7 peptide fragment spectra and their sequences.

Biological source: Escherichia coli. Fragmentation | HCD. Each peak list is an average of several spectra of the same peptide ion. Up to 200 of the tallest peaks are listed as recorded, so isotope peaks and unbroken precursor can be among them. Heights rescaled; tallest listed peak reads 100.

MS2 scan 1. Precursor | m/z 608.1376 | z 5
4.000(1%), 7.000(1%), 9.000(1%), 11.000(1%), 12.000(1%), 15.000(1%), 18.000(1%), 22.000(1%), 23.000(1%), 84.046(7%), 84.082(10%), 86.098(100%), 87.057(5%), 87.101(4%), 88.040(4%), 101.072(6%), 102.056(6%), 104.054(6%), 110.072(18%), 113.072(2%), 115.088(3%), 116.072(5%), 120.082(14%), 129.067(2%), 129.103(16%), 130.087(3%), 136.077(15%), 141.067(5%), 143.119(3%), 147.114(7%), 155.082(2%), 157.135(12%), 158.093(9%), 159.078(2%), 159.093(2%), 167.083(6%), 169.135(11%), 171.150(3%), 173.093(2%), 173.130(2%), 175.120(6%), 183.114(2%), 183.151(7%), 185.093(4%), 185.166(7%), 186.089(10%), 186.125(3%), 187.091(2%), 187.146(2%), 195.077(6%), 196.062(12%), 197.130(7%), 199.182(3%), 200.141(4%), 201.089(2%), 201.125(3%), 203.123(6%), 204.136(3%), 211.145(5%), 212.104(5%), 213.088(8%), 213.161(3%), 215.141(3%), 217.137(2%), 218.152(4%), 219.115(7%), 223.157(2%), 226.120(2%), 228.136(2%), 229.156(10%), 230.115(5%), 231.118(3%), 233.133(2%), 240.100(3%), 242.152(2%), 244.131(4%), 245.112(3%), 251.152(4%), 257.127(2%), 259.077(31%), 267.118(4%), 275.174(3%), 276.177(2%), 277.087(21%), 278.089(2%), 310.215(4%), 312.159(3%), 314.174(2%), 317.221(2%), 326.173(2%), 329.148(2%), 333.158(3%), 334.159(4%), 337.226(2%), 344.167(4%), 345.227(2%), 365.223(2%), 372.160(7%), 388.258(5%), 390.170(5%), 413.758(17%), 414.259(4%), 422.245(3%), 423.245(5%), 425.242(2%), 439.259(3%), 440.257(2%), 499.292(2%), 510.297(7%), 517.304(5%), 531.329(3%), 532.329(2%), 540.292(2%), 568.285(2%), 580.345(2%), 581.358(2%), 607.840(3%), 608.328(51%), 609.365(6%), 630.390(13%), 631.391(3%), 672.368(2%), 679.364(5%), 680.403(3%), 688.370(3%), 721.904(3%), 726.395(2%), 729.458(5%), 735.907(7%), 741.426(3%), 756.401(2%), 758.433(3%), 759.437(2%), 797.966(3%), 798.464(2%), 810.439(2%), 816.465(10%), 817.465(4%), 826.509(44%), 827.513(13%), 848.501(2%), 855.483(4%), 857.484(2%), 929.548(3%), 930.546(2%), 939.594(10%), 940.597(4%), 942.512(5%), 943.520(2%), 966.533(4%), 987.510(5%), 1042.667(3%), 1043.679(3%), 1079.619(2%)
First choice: NAAEQVLAALHSHPLGKDAALIGEVVERK (very likely, 90%)
Cleavages seen: 6 of 28
Ions assigned:
  86.10 imm(L/I)
  110.07 imm(H)
  129.10 y1-18
  186.09 b2
  816.47 y7
  84.08 imm(K-17)
  158.09 a2
  84.05 imm(E-18)
  147.11 y1
  102.06 imm(E)
  101.07 imm(Q)
  87.06 a1
  88.04 imm(D)
  817.47 y7 iso1
  87.10 imm(L/I) iso1
  929.55 y8
  130.09 y1-17
  531.33 y4
  240.10 b3-17
  741.43 y6-18
  329.15 internal-AEQ
  532.33 y4 iso1
  187.09 b2 iso1
  159.09 a2 iso1
  257.13 b3
  930.55 y8 iso1

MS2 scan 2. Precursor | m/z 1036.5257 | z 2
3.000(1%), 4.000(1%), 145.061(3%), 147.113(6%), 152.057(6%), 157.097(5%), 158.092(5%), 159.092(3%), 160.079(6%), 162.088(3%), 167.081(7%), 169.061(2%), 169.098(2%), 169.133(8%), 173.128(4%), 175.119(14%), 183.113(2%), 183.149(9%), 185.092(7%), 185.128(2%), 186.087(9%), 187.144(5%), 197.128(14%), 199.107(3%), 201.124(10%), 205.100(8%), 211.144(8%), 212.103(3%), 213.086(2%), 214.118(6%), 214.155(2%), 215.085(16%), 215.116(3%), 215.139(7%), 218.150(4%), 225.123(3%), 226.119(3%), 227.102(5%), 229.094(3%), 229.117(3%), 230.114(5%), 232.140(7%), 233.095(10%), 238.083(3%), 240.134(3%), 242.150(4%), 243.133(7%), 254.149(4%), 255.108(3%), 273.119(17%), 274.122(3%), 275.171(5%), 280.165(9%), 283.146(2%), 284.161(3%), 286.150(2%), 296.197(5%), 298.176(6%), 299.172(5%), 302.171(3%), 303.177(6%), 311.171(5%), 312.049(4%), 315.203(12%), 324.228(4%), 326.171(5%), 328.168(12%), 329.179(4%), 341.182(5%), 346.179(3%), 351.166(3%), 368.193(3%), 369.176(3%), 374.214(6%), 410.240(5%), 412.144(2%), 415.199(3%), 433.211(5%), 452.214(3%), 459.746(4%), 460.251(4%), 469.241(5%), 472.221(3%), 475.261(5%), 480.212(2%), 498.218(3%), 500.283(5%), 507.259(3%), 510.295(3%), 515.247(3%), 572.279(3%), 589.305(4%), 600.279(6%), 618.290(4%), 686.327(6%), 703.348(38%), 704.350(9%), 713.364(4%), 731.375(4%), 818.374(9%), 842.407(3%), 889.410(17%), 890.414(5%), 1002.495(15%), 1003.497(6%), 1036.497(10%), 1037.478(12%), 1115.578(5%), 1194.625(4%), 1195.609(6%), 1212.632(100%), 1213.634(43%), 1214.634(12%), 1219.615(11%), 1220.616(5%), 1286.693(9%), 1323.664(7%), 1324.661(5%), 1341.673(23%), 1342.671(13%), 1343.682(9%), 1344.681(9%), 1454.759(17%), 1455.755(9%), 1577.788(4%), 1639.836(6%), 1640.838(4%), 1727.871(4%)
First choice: MTLSGQLEPILADNNTAAGR (near certain, 99%)
Cleavages seen: 17 of 19
Ions assigned:
  1212.63 y12
  1213.63 y12 iso1
  703.35 y7
  1341.67 y13
  889.41 y9
  273.12 internal-SGQ
  1454.76 y14
  215.09 b2-18
  1002.50 y10
  175.12 y1
  197.13 internal-TL-18
  1342.67 y13 iso1
  328.17 b3-18
  1214.63 y12 iso2
  233.10 b2
  201.12 internal-LS
  183.15 internal-PI-28
  186.09 internal-GQ
  704.35 y7 iso1
  1343.68 y13 iso2
  1455.76 y14 iso1
  818.37 y8
  1344.68 y13 iso3
  211.14 internal-PI
  205.10 a2
  1323.66 y13-18
  232.14 y2
  243.13 internal-LE
  215.14 internal-TL
  374.21 y4
  1195.61 y12-17
  303.18 y3
  1003.50 y10 iso1
  1639.84 y16
  686.33 y7-17
  600.28 b6-18
  433.21 b4
  1115.58 y11
  187.14 internal-TL-28
  890.41 y9 iso1
  1324.66 y13-18 iso1
  299.17 internal-GQL
  158.09 y1-17
  475.26 y5
  227.10 internal-EP
  1640.84 y16 iso1
  1194.63 y12-18
  173.13 internal-LS-28
  324.23 internal-PIL
  618.29 b6
  589.31 y6
  242.15 internal-QL
  731.38 b7
  713.36 b7-18
  346.18 b3
  145.06 internal-SG
  225.12 internal-LE-18
  510.30 internal-PILAD
  472.22 b5-18
  199.11 internal-EP-28
  284.16 internal-TLS-18
  842.41 b8-18
  302.17 internal-TLS
  572.28 y6-17
  229.09 internal-NN
  274.12 internal-SGQ iso1
  415.20 b4-18
  255.11 internal-SGQ-18
  215.12 y2-17
  286.15 y3-17
  185.13 internal-LA
  214.16 internal-QL-28
  183.11 internal-LS-18

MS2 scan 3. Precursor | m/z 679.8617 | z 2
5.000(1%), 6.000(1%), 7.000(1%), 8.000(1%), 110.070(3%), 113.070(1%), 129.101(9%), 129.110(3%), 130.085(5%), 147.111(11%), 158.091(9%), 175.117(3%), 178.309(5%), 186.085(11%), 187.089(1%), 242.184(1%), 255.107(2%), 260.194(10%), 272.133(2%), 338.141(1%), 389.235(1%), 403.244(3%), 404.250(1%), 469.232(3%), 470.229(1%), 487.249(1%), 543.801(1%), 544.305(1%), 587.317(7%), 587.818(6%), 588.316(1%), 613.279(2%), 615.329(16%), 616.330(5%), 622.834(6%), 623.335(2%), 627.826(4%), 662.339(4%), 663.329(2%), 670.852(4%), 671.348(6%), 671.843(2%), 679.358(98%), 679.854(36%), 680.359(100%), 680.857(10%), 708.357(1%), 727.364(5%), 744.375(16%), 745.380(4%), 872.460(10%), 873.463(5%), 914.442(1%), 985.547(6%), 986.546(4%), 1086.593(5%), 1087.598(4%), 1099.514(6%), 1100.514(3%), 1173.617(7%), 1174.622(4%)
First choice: NASTLKEPEEIK (near certain, 99%)
Cleavages seen: 9 of 11
Ions assigned:
  679.85 precursor^2+
  744.38 b7
  186.09 b2
  147.11 y1
  872.46 y7
  260.19 y2
  158.09 a2
  129.10 y1-18
  1173.62 y10
  587.32 y10^2+
  1099.51 b10
  622.83 y11^2+
  587.82 y10^2+ iso1
  671.35 precursor-17^2+
  985.55 y8
  873.46 y7 iso1
  130.09 y1-17
  1086.59 y9
  986.55 y8 iso1
  670.85 precursor-18^2+
  1087.60 y9 iso1
  745.38 b7 iso1
  1174.62 y10 iso1
  469.23 b5-18
  1100.51 b10 iso1
  255.11 b3-18
  671.84 precursor-17^2+ iso1
  623.34 y11^2+ iso1
  588.32 y10^2+ iso2
  242.18 y2-18
  487.25 b5
  389.24 y3
  543.80 y9^2+
  544.31 y9^2+ iso1
  470.23 b5-18 iso1
  187.09 b2 iso1

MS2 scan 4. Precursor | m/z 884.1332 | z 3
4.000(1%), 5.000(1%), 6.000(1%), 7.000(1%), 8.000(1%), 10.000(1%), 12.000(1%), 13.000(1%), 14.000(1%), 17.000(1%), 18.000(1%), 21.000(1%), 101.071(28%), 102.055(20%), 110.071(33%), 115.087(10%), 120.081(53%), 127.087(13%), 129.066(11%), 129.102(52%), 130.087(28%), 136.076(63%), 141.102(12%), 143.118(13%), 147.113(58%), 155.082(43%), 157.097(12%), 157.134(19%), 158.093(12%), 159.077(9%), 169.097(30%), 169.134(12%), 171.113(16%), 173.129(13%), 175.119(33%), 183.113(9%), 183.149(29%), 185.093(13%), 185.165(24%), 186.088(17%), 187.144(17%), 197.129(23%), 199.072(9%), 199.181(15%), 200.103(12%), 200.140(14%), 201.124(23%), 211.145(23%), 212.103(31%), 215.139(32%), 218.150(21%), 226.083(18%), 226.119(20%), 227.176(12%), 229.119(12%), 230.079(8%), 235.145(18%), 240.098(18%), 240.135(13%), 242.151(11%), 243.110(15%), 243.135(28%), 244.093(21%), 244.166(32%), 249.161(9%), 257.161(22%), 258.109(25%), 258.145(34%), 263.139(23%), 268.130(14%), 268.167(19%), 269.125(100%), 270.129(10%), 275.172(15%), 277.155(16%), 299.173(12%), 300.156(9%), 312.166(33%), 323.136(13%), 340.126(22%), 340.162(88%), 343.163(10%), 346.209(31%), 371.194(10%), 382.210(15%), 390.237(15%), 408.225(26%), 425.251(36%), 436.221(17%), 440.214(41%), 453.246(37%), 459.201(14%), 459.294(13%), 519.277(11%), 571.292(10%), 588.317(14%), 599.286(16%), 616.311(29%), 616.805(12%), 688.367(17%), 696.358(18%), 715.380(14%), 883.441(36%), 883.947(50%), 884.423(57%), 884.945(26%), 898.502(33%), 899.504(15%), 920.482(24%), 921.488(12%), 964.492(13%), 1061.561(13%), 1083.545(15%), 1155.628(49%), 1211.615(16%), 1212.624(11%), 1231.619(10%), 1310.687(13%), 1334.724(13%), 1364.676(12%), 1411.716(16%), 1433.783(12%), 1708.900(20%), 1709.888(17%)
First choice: PGNALYVINPSTLVQYPLNDIAQK plus a sodium ion in place of a proton (+21.982 Da), site not determined (near certain, 98%)
Ions assigned:
  269.13 b3
  340.16 b4
  136.08 imm(Y)
  147.11 y1
  129.10 y1-18
  155.08 b2
  453.25 b5
  425.25 a5
  258.15 y2-17
  312.17 a4
  346.21 y3
  616.31 b6
  101.07 imm(Q)
  130.09 y1-17
  920.48 y8
  257.16 y2-18
  1708.90 y15
  1709.89 y15 iso1
  436.22 b5-17
  599.29 b6-17
  1211.62 y10
  275.17 y2
  1083.55 y9
  243.11 internal-GNA
  715.38 b7
  588.32 a6
  127.09 a2
  459.29 y4
  323.14 b4-17
  921.49 y8 iso1
  299.17 internal-NAL
  1212.62 y10 iso1
  270.13 b3 iso1

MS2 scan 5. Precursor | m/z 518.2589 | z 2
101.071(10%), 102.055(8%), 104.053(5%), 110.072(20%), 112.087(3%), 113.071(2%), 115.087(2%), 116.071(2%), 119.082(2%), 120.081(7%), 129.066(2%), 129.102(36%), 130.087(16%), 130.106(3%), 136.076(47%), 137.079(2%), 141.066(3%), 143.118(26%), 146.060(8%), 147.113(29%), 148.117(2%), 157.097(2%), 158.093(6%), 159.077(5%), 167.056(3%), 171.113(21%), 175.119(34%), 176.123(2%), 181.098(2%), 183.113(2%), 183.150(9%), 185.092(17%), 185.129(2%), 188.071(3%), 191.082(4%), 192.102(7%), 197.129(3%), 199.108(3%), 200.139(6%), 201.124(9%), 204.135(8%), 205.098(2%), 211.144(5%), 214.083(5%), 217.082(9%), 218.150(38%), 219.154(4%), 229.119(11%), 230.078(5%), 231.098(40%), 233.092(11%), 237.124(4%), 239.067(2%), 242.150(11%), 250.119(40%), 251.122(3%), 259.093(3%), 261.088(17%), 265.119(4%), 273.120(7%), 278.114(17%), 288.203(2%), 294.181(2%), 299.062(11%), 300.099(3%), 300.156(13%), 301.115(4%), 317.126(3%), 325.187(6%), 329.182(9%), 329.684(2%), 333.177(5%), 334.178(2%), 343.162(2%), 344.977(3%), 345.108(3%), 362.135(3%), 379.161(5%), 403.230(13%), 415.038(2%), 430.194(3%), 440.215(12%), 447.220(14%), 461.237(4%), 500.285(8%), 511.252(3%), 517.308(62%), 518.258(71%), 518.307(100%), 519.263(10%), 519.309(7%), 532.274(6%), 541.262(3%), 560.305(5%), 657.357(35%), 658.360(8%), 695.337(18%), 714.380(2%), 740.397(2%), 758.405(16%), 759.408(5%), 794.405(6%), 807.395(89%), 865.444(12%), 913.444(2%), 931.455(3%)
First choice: NYTPINDAK (near certain, 99%)
Cleavages seen: 8 of 8
Ions assigned:
  518.26 precursor^2+
  136.08 imm(Y)
  250.12 a2
  218.15 y2
  129.10 y1-18
  657.36 y6
  147.11 y1
  278.11 b2
  261.09 b2-17
  758.41 y7
  130.09 y1-17
  447.22 y4
  440.22 internal-PIND
  201.12 y2-17
  329.18 y6^2+
  658.36 y6 iso1
  200.14 y2-18
  325.19 internal-PIN
  560.31 y5
  379.16 b3
  333.18 y3
  759.41 y7 iso1
  461.24 y8^2+
  219.15 y2 iso1
  301.12 internal-NDA
  511.25 internal-PINDA
  430.19 y4-17
  130.11 y1-18 iso1
  362.14 b3-17
  251.12 a2 iso1
  334.18 y3 iso1
  137.08 imm(Y) iso1
  148.12 y1 iso1
  343.16 internal-IND
  740.40 y7-18
  329.68 y6^2+ iso1

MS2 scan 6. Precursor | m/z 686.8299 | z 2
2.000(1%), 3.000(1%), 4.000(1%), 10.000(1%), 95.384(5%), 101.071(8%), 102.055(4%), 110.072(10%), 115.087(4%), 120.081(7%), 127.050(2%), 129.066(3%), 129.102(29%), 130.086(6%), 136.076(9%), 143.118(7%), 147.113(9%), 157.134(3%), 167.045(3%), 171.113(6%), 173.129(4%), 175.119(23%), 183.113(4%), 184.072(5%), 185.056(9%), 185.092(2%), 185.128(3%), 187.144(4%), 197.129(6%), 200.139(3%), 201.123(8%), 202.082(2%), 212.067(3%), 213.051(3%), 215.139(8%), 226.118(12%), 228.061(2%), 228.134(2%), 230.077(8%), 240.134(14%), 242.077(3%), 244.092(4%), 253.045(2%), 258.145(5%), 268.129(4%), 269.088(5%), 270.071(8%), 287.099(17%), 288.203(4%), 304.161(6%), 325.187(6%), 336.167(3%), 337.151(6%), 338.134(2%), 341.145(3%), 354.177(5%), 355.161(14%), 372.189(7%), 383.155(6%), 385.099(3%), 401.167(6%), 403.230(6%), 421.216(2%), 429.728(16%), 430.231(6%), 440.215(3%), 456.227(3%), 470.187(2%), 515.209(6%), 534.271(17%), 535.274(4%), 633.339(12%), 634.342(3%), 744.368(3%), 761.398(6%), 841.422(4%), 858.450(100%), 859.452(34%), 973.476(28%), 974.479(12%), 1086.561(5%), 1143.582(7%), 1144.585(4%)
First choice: NN[+0.9840]GIDPQVMVER (very likely, 90%); N[+0.9840]NGIDPQVMVER (long shot, 5%)
The doubt is over which residue is modified.
Cleavages seen: 10 of 11
Ions assigned, taking the likeliest candidate:
  858.45 y7
  859.45 y7 iso1
  973.48 y8
  175.12 y1
  287.10 b3
  534.27 y4
  429.73 y7^2+
  974.48 y8 iso1
  633.34 y5
  226.12 internal-PQ
  230.08 b2
  270.07 b3-17
  101.07 imm(Q)
  1143.58 y10
  143.12 internal-GI-28
  325.19 internal-PQV
  761.40 y6
  515.21 b5
  403.23 y3
  383.16 b4-17
  430.23 y7^2+ iso1
  171.11 internal-GI
  401.17 internal-N[+0.9840]GID
  304.16 y2
  1086.56 y9
  269.09 b3-18
  1144.59 y10 iso1
  102.06 imm(E)
  841.42 y7-17
  535.27 y4 iso1
  213.05 b2-17
  744.37 y6-17
  634.34 y5 iso1
  341.15 internal-DPQ
  200.14 internal-QV-28
  440.22 internal-DPQV
  456.23 internal-PQVM
  212.07 b2-18
  228.13 internal-QV
  421.22 y7-17^2+
  202.08 a2

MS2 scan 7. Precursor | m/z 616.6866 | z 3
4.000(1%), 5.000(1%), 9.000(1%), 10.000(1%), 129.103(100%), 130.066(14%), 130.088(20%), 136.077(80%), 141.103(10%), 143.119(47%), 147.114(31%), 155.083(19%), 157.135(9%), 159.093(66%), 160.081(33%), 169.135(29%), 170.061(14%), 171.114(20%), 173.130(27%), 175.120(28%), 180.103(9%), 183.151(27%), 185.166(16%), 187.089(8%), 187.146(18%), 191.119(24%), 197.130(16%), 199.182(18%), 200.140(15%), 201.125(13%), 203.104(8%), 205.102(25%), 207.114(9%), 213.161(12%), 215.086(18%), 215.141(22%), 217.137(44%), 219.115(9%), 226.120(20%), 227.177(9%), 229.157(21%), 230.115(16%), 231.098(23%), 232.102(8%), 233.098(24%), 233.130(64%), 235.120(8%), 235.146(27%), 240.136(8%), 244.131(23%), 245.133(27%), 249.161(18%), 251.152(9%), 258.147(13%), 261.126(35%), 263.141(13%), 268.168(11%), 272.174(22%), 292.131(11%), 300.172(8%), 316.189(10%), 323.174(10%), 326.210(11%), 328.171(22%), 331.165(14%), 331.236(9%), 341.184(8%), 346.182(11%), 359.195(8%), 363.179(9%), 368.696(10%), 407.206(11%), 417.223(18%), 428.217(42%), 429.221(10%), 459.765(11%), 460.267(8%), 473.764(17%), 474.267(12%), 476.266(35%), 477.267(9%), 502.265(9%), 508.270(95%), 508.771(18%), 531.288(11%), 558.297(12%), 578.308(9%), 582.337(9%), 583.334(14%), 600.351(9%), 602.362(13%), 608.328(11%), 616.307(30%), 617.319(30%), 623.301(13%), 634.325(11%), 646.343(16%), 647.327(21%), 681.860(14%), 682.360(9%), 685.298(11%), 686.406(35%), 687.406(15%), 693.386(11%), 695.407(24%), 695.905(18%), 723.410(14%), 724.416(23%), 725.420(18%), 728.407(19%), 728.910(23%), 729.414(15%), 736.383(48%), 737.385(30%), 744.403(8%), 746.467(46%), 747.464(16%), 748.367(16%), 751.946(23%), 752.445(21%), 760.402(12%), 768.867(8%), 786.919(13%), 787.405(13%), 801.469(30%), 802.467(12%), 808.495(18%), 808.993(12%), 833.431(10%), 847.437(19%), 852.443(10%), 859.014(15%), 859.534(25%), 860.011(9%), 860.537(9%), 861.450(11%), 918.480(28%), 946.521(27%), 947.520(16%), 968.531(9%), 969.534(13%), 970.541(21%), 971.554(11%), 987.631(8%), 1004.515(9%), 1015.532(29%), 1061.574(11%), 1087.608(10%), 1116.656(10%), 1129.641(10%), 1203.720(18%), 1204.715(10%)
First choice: MTILWSEKLPLNFKK (near certain, 99%)
Cleavages seen: 9 of 14
Ions assigned:
  129.10 y1-18
  159.09 imm(W)
  746.47 y6
  686.41 y11-18^2+
  147.11 y1
  205.10 a2
  859.53 y7
  695.41 y11^2+
  233.10 b2
  751.95 y12^2+
  328.17 b3-18
  752.45 y12^2+ iso1
  130.09 y1-17
  808.50 y13^2+
  695.91 y11^2+ iso1
  1203.72 y10
  215.09 b2-18
  747.46 y6 iso1
  859.01 y14^2+
  602.36 y10^2+
  808.99 y13^2+ iso1
  346.18 b3
  1204.72 y10 iso1
  600.35 internal-PLNFK
  860.54 y7 iso1
  987.63 y8